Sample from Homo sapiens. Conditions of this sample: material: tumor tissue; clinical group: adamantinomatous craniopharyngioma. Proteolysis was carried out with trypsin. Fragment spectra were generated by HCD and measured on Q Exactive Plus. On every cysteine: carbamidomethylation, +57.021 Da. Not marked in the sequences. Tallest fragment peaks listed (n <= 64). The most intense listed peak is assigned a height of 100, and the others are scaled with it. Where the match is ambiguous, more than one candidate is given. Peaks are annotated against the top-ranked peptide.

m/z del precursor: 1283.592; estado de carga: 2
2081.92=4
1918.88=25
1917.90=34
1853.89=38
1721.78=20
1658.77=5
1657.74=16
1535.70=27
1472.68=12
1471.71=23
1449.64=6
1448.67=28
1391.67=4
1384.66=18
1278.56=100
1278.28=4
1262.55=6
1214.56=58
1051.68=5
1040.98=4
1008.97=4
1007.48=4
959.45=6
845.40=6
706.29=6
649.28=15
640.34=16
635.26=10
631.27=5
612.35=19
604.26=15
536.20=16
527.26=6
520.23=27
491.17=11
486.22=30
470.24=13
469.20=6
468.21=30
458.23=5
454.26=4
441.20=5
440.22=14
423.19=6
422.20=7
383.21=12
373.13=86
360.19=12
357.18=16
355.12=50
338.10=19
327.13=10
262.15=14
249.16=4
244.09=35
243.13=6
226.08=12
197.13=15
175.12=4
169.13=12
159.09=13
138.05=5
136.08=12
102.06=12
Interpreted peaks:
175.12 → y1
262.15 → y2
520.23 → y4
635.26 → y5
1278.56 → y11
1448.67 → y13
1535.70 → y14
1721.78 → y15
1917.90 → y17
959.45 → y17^2
1040.98 → y18^2
244.09 → b2
373.13 → b3
486.22 → b4
649.28 → b5
845.40 → b7
1214.56 → y11-CH4SO
1853.89 → y17-CH4SO
226.08 → b2-H2O
355.12 → b3-H2O
468.21 → b4-H2O
631.27 → b5-H2O
102.06 → a1
169.13 → int. PV-CO
197.13 → int. PV
243.13 → int. EI
357.18 → int. NEI
360.19 → int. YPV
383.21 → int. PVW
470.24 → int. PVWS
527.26 → int. PVWSG
640.34 → int. PVWSGL
136.08 → immonium Y
159.09 → immonium W
Top candidate: ENEIYPVWSGLPSLQM[Oxidation]ADEESR
How sure: 0.99
Mods: oxidation on M16
Chemical formula: C111H168N28O40S
Calculated monoisotopic mass: 2565.1693 Da
Share of listed intensity explained: 73%
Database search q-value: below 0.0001
Protein: Prolactin (PRL, P01236)
Neutral mass: 2565.169 Da